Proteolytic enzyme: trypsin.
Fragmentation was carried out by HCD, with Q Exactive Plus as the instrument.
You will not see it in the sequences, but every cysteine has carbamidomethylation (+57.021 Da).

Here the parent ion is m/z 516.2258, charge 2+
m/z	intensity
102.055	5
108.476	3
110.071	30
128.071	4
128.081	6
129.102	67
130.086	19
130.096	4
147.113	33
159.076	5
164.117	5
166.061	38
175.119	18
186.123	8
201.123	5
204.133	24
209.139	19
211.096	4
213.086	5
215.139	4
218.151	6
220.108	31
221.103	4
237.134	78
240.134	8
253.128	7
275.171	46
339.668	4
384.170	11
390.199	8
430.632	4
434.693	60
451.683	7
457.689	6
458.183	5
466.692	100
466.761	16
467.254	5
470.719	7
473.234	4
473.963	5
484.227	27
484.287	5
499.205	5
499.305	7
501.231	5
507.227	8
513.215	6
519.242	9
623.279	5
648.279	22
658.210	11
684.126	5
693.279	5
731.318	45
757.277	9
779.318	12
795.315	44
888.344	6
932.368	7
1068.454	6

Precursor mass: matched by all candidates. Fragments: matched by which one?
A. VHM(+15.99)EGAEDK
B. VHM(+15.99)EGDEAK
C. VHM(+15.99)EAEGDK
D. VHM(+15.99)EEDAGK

D, VHM(+15.99)EEDAGK.

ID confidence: secure, 99%
Annotated peaks: 102.055 (imm E) | 110.071 (imm H) | 129.102 (y1-18) | 130.086 (y1-17) | 147.113 (y1) | 186.123 (y2-18) | 204.133 (y2) | 209.139 (a2) | 237.134 (b2) | 275.171 (y3) | 384.170 (b3) | 390.199 (y4) | 434.693 (y8-64^2) | 457.689 (y8-18^2) | 458.183 (y8-17^2) | 466.692 (y8^2) | 484.227 (precursor-64^2) | 501.231 (y5-18) | 507.227 (precursor-18^2) | 513.215 (b4) | 519.242 (y5) | 648.279 (y6) | 693.279 (b6-64) | 731.318 (y7-64) | 757.277 (b6) | 795.315 (y7) | 932.368 (y8)